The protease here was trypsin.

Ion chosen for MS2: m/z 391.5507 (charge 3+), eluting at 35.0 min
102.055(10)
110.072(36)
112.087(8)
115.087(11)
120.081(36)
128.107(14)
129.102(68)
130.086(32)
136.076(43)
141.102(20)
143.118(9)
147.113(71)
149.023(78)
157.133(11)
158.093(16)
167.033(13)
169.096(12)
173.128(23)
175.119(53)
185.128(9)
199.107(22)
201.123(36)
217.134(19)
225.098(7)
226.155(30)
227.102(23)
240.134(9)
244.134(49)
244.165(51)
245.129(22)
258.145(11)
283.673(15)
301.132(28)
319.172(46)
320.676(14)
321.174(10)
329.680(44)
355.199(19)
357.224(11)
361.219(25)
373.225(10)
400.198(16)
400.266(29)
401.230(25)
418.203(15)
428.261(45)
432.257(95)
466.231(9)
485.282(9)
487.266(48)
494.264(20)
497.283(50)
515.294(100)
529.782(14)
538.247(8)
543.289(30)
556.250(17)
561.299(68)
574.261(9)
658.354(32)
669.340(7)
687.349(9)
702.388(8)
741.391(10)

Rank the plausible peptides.
RISASPEASVR (prob. 99%)

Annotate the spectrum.
175.119: y1, 361.219: y3, 432.257: y4, 561.299: y5, 658.354: y6, 329.680: y6++, 357.224: b3, 428.261: b4, 515.294: b5, 741.391: b7, 158.093: y1-NH3, 543.289: y5-H2O, 320.676: y6-H2O++, 400.198: y8-NH3++, 497.283: b5-H2O, 400.266: a4, 240.134: internal ASV-H2O, 258.145: internal ASV, 102.055: Imm-E, 112.087: Imm-R-NH3

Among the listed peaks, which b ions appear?
b3, b4, b5 and b7.

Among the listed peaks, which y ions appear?
y1, y3, y4, y5 and y6.

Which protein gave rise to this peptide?
Carbonic anhydrase 15 (Ca15, Q99N23), residues 288 to 298 (not unique: other genes encoding it, 1).